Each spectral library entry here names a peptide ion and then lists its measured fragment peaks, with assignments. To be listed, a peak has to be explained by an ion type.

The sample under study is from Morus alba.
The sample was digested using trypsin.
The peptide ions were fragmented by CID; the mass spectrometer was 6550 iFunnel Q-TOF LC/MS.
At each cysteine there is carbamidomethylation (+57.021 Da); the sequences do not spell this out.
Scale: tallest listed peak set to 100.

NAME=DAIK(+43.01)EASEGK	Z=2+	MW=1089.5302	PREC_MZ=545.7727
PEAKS
mz=84.0788, ab=44, assignment=immonium K-NH3
mz=86.0953, ab=100, assignment=immonium L/I
mz=147.1091, ab=14, assignment=y1
mz=159.0753, ab=34, assignment=a2
mz=204.1362, ab=29, assignment=y2
mz=272.1596, ab=20, assignment=a3
mz=300.1519, ab=33, assignment=b3
mz=396.1895, ab=12, assignment=y7(2+)
mz=444.2319, ab=19, assignment=y8-NH3(2+)
mz=452.7466, ab=28, assignment=y8(2+)
mz=454.2260, ab=11, assignment=b4-NH3
mz=471.2469, ab=15, assignment=b4
mz=491.2408, ab=48, assignment=y5
mz=583.2665, ab=16, assignment=b5-NH3
mz=620.2878, ab=60, assignment=y6
mz=671.3236, ab=15, assignment=b6
mz=774.3615, ab=24, assignment=y7-NH3
mz=791.3923, ab=34, assignment=y7
Posterior probability: 0.90